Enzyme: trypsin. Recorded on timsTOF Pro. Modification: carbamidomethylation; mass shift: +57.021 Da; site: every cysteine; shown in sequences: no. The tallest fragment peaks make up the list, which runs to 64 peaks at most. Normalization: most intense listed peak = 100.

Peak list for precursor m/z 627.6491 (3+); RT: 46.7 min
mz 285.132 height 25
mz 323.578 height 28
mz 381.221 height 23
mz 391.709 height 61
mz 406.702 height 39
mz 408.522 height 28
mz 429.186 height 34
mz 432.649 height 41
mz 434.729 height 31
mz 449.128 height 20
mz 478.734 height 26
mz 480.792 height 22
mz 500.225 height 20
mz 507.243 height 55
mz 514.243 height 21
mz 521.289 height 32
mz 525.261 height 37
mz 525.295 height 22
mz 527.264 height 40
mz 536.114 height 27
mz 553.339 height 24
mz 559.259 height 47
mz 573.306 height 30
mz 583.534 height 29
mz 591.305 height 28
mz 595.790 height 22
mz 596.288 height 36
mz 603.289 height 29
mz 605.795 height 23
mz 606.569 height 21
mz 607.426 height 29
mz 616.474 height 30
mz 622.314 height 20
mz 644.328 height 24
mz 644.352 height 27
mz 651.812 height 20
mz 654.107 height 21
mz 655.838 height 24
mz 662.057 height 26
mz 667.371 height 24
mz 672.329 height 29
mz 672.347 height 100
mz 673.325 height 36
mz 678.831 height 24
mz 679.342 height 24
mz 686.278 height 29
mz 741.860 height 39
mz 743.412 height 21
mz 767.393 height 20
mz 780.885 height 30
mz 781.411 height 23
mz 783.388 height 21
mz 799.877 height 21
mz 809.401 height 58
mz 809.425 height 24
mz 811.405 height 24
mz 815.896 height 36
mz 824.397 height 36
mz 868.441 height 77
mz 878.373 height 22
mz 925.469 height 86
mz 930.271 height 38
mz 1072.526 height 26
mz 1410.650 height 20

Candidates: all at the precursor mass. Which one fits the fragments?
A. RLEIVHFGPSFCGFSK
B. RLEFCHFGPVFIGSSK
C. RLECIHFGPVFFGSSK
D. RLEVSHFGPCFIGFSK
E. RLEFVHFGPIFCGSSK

Candidate C.

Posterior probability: 0.99
Ion assignments: 381.221 -> b3-H2O, 434.729 -> y8++, 478.734 -> b7++, 507.243 -> b8++, 525.261 -> y5, 559.259 -> b4, 596.288 -> y11-H2O++, 644.352 -> a5, 672.329 -> y6, 672.347 -> b5, 678.831 -> b11++, 741.860 -> y13++, 780.885 -> b13++, 809.401 -> b6, 815.896 -> b14-NH3++, 824.397 -> b14++, 868.441 -> y8, 925.469 -> y9, 1072.526 -> y10